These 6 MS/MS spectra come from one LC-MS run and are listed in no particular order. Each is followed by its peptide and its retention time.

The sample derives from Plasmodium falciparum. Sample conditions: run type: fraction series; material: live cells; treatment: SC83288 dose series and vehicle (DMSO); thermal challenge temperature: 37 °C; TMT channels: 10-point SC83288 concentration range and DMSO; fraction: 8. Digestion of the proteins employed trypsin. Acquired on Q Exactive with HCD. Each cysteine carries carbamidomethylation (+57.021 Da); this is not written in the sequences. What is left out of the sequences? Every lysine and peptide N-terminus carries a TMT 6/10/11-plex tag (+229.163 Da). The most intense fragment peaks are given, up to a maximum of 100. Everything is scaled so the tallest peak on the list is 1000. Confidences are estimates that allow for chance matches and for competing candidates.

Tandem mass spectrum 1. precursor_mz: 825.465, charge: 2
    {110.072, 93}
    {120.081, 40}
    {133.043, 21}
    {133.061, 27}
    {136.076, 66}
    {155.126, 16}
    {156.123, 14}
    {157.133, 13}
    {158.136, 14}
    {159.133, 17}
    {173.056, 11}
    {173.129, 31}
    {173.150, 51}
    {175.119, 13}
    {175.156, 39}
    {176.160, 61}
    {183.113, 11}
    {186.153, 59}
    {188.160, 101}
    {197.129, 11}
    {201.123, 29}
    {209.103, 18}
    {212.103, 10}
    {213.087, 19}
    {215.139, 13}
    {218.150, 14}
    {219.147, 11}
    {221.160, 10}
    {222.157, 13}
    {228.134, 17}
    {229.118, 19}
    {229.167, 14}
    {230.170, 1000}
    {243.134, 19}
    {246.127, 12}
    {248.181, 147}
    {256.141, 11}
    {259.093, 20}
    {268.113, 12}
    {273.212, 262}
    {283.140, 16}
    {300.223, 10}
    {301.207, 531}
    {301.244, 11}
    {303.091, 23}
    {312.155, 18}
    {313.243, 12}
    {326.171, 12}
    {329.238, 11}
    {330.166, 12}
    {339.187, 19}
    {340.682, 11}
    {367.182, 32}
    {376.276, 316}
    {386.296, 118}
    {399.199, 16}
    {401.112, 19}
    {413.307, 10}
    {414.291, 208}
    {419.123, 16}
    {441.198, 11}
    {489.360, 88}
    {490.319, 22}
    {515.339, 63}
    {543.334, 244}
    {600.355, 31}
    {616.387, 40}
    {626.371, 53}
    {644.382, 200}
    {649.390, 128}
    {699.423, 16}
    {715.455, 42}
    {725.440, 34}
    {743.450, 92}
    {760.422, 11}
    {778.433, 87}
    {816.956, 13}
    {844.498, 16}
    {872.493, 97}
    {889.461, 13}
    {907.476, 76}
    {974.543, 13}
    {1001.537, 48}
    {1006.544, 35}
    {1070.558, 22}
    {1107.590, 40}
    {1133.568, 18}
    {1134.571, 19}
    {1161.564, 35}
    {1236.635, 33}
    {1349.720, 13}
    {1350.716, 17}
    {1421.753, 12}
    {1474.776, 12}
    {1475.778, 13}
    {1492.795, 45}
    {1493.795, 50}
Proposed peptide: AIETVEECLK [high]
What each peak is: 230.17 [cleaved tag], 301.21 [b1], 376.28 [y1], 273.21 [a1], 543.33 [b3], 414.29 [b2], 644.38 [b4], 649.39 [y3], 386.30 [a2], 872.49 [b6], 743.45 [b5], 489.36 [y2], 778.43 [y4], 907.48 [y5], 515.34 [a3], 626.37 [b4-H2O], 1001.54 [b7], 715.46 [a5], 1107.59 [y7], 616.39 [a4], 1006.54 [y6], 1161.56 [b8], 725.44 [b5-H2O], 1236.64 [y8], 173.13 [int(TV-CO)], 201.12 [int(TV)], 133.04 [Imm-C(cam)], 259.09 [int(EE)], 243.13 [int(IE)], 229.12 [int(VE)], 401.11 [int(EEC-H2O)], 1134.57 [a8 13C], 312.16 [int(ETV-H2O)], 1133.57 [a8], 1350.72 [y9 13C], 844.50 [a6], 419.12 [int(EEC)], 816.96 [p-NH3++], 889.46 [y5-H2O], 1349.72 [y9], 215.14 [int(IE-CO)], 330.17 [int(ETV)], 760.42 [y4-H2O], 183.11 [int(TV-H2O)]
Retention time: 47.6 min

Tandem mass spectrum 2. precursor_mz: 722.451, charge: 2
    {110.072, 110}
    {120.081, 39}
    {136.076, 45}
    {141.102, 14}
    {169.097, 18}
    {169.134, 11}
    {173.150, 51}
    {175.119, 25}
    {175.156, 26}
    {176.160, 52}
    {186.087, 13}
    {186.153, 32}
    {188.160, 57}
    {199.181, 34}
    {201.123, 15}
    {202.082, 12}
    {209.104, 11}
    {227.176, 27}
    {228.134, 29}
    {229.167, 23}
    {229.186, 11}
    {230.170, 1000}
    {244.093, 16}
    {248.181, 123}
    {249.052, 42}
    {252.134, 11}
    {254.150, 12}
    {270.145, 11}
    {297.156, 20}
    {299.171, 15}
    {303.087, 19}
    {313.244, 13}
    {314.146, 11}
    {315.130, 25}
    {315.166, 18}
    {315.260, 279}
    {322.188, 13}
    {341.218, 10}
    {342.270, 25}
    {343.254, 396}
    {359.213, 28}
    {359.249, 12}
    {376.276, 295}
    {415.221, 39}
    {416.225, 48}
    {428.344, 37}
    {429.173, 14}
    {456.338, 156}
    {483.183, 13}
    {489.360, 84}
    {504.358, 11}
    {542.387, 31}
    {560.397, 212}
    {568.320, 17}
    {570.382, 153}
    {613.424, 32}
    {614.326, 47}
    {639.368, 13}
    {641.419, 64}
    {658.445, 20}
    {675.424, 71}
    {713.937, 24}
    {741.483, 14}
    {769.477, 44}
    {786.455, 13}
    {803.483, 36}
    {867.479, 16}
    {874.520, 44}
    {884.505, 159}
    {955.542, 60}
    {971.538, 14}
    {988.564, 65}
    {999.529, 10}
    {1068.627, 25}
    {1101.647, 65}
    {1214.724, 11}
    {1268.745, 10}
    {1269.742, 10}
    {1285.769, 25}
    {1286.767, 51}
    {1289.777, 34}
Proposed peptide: IINAQDALK [high]
What each peak is: 230.17 [cleaved tag], 343.25 [b1], 376.28 [y1], 315.26 [a1], 560.40 [y3], 884.51 [b6], 456.34 [b2], 570.38 [b3], 489.36 [y2], 675.42 [y4], 988.56 [y7], 1101.65 [y8], 641.42 [b4], 955.54 [b7], 874.52 [y6], 769.48 [b5], 428.34 [a2], 803.48 [y5], 613.42 [a4], 542.39 [a3], 228.13 [int(IN)], 315.13 [int(AQD)], 1068.63 [b8], 713.94 [p-NH3++], 244.09 [int(QD)], 867.48 [b6-NH3], 299.17 [int(INA)], 971.54 [y7-NH3], 429.17 [int(NAQD)], 741.48 [a5], 186.09 [int(NA)], 786.46 [y5-NH3], 359.25 [y1-NH3], 314.15 [int(NAQ)]
Retention time: 45.4 min

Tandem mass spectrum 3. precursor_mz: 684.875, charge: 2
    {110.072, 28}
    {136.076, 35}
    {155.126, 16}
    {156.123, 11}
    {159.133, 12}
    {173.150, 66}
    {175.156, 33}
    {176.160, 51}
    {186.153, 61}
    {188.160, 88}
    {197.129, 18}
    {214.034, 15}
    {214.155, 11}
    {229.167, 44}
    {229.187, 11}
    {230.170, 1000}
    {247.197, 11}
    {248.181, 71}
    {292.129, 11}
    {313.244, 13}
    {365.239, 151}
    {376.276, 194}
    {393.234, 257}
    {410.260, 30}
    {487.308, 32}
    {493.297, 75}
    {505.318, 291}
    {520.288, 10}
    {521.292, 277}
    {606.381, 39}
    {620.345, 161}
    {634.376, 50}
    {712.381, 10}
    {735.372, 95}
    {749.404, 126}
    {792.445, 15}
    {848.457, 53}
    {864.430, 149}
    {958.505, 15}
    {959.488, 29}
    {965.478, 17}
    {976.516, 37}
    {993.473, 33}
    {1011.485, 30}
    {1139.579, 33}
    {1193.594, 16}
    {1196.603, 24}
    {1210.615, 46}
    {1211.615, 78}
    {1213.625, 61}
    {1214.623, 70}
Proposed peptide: YQIDDEK [high]
What each peak is: 230.17 [cleaved tag], 505.32 [y2], 521.29 [b2], 393.23 [b1], 376.28 [y1], 620.35 [y3], 365.24 [a1], 864.43 [b5], 749.40 [b4], 735.37 [y4], 493.30 [a2], 848.46 [y5], 634.38 [b3], 606.38 [a3], 976.52 [y6], 136.08 [Imm-Y], 993.47 [b6], 487.31 [y2-H2O], 959.49 [y6-NH3], 965.48 [a6], 958.51 [y6-H2O]
Retention time: 35.5 min

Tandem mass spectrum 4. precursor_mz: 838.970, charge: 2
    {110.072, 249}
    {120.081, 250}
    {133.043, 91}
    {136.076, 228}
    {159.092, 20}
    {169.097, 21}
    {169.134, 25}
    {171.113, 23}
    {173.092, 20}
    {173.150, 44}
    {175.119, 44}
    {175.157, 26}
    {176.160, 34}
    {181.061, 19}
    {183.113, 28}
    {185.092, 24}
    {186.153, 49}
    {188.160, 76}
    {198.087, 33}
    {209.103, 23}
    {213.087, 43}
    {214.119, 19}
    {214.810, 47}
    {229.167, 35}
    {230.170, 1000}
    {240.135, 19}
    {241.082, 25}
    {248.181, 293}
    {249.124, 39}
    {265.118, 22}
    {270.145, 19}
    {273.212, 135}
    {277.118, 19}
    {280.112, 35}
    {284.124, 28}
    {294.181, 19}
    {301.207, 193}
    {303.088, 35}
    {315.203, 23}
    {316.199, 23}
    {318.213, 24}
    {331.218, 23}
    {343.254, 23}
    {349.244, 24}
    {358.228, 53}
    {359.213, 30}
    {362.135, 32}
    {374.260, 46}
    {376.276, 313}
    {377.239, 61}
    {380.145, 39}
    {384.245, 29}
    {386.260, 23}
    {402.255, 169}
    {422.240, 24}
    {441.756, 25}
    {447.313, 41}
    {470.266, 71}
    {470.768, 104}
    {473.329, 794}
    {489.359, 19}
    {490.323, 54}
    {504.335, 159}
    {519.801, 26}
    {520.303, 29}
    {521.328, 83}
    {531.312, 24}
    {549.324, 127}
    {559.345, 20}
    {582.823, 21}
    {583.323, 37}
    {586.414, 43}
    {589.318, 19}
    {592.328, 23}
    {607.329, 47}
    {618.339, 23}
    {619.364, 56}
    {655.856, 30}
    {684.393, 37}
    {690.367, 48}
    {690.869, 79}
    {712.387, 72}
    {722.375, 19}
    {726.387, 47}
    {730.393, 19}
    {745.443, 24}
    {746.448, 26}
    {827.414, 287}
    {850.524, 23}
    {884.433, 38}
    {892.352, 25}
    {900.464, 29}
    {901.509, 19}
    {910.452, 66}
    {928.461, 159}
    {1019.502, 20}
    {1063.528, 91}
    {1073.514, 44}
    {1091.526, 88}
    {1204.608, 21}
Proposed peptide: ATFYDTYIPK [high]
What each peak is: 230.17 [cleaved tag], 473.33 [y2], 376.28 [y1], 827.41 [b5], 120.08 [Imm-F], 136.08 [Imm-Y], 301.21 [b1], 402.26 [b2], 928.46 [b6], 273.21 [a1], 549.32 [b3], 1063.53 [a7], 1091.53 [b7], 521.33 [a3], 712.39 [b4], 910.45 [b6-H2O], 374.26 [a2], 1073.51 [b7-H2O], 586.41 [y3], 380.15 [int(YDT)], 249.12 [int(TF)], 684.39 [a4], 362.14 [int(YDT-H2O)], 900.46 [a6], 384.25 [b2-H2O], 531.31 [b3-H2O], 850.52 [y5], 265.12 [int(TY)], 1204.61 [b8]
Retention time: 50.7 min

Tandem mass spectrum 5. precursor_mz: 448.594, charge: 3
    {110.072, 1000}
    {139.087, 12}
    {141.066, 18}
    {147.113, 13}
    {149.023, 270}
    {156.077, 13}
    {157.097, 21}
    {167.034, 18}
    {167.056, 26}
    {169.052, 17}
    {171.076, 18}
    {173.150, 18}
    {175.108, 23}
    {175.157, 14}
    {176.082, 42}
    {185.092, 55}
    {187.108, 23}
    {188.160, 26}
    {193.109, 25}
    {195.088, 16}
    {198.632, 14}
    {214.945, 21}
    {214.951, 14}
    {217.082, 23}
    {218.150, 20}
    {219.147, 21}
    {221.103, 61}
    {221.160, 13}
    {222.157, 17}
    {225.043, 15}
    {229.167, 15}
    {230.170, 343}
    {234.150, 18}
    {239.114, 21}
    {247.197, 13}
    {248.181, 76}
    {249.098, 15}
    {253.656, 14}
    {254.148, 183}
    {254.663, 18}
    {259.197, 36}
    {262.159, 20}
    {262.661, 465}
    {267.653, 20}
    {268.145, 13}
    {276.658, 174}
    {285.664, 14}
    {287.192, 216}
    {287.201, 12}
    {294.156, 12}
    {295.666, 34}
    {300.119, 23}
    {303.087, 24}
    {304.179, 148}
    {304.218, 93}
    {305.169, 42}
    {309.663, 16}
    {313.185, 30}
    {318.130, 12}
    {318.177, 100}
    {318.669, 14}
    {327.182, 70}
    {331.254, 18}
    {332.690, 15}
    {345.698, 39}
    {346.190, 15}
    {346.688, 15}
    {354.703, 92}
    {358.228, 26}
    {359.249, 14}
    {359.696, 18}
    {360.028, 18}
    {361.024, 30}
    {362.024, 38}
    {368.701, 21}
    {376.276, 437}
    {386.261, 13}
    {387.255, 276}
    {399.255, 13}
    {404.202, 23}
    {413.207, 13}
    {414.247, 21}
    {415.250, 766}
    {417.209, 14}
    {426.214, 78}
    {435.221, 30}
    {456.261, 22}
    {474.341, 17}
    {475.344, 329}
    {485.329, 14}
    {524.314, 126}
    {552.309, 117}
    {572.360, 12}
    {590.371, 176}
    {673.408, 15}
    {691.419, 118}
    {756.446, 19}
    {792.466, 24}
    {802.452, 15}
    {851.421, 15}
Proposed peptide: GQHTTDVK [high]
What each peak is: 110.07 [Imm-H], 415.25 [b2], 376.28 [y1], 230.17 [cleaved tag], 475.34 [y2], 387.26 [a2], 287.19 [b1], 590.37 [y3], 276.66 [b3++], 524.31 [a3], 691.42 [y4], 552.31 [b3], 318.18 [b4-H2O++], 426.21 [b6-H2O++], 327.18 [b4++], 221.10 [int(HT-H2O)], 259.20 [a1], 435.22 [b6++], 792.47 [y5], 300.12 [int(TTD-H2O)], 217.08 [int(TD)], 456.26 [y6-H2O++], 239.11 [int(HT)], 368.70 [b5-H2O++], 267.65 [b3-H2O++], 673.41 [y4-H2O], 851.42 [b6-H2O], 318.67 [b4-NH3++], 359.25 [y1-NH3], 268.15 [b3-NH3++], 318.13 [int(TTD)], 572.36 [y3-H2O]
Retention time: 20.4 min

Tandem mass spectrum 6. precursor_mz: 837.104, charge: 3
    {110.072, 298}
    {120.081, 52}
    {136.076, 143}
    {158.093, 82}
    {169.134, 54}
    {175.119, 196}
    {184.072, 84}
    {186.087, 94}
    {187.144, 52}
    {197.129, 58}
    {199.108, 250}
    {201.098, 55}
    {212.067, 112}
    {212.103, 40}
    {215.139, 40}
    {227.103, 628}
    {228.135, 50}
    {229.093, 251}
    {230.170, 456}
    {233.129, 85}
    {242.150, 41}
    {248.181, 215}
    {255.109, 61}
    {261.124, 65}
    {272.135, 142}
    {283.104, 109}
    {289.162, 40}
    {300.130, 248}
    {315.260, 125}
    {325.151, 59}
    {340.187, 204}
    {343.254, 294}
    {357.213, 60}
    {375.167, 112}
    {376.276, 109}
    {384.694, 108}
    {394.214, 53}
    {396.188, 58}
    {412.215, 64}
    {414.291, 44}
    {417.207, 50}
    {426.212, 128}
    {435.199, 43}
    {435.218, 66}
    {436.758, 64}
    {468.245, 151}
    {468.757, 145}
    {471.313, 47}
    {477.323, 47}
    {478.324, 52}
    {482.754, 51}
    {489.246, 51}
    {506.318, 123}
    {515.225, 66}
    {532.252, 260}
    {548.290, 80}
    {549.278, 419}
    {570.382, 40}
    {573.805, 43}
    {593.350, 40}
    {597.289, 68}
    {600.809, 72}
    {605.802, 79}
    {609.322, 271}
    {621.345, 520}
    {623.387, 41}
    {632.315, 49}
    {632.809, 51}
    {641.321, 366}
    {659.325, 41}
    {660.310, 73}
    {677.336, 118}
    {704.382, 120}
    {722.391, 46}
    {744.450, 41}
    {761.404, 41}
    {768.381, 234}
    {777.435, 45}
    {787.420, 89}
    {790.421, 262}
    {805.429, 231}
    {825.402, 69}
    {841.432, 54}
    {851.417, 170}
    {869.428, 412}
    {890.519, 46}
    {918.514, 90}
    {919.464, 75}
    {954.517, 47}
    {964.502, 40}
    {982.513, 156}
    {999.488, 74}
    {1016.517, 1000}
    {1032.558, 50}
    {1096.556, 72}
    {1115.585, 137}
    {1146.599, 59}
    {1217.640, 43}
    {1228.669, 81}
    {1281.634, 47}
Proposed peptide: IYDM[+15.9949]TINNALVPEIQPYNR [high]
What each peak is: 1016.52 [y8], 227.10 [int(PE)], 621.35 [b3], 230.17 [cleaved tag], 549.28 [y4], 869.43 [b5], 343.25 [b1], 790.42 [y6], 532.25 [y4-NH3], 229.09 [int(NN)], 199.11 [int(PE-CO)], 300.13 [int(NNA)], 768.38 [b4], 805.43 [b5-CH4SO], 340.19 [int(PEI)], 175.12 [y1], 851.42 [b5-H2O], 982.51 [b6], 468.25 [int(PEIQ)], 136.08 [Imm-Y], 272.14 [y2-NH3], 1115.59 [y9], 315.26 [a1], 506.32 [b2], 704.38 [b4-CH4SO], 677.34 [y5], 375.17 [int(PYN)], 186.09 [int(NA)], 918.51 [b6-CH4SO], 233.13 [int(PY-CO)], 158.09 [y1-NH3], 1228.67 [y10], 919.46 [y7], 999.49 [y8-NH3], 660.31 [y5-NH3], 1096.56 [b7], 261.12 [int(PY)], 1146.60 [b8-CH4SO], 197.13 [int(VP)], 201.10 [int(NN-CO)], 169.13 [int(VP-CO)], 841.43 [a5], 187.14 [int(TI-CO)], 478.32 [a2], 1032.56 [b7-CH4SO], 228.14 [int(IN)], 954.52 [a6], 1281.63 [b9], 1217.64 [b9-CH4SO], 435.20 [y3-NH3], 242.15 [int(IQ)], 593.35 [a3], 964.50 [b6-H2O], 215.14 [int(TI)], 289.16 [y2]
Retention time: 57.4 min